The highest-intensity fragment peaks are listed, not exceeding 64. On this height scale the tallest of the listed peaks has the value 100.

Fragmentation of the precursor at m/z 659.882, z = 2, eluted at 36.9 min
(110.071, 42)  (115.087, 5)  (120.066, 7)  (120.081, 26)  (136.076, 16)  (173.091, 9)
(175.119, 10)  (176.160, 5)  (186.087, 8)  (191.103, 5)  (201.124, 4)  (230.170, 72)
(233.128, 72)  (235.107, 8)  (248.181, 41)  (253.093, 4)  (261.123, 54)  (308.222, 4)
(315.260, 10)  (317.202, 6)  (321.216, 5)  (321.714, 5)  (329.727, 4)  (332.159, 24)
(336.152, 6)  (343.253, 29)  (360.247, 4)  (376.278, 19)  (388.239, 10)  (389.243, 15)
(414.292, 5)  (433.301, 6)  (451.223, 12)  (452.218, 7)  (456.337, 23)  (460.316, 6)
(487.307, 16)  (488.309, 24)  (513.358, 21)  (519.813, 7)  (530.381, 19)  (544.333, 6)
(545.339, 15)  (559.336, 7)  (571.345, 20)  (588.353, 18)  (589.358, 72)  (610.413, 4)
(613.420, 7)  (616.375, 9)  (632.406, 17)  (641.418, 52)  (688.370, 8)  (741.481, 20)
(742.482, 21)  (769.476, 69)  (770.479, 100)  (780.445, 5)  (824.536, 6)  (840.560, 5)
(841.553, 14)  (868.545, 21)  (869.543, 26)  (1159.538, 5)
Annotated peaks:
y1 120.066
y2 191.103
y4 451.223
b1 343.253
b2 456.337
b3 513.358
b4 641.418
b5 769.476
b6 868.545
y2-H2O 173.091
y3-H2O 336.152
a1 315.260
a4 613.420
a5 741.481
internal PYA 332.159
imm(Y) 136.076
whole tag 230.170
Peptide candidates:
* [+229.1629]-ILGQQVPYAT (confidence 0.99)
PTMs: a TMT 6/10/11-plex tag on the N-terminus
Monoisotopic mass: 1317.7495 Da
Intensity explained: 34%
Backbone bonds with an ion: 8 of 9
Protein's organism: Homo sapiens
Observed mass: 1317.749 Da

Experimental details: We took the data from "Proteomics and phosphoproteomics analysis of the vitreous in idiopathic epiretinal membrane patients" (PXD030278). Organism: Homo sapiens. Conditions of this sample: material: vitreous humor. Digestion of the proteins employed trypsin. Spectra were recorded on Orbitrap Exploris 480 using HCD fragmentation.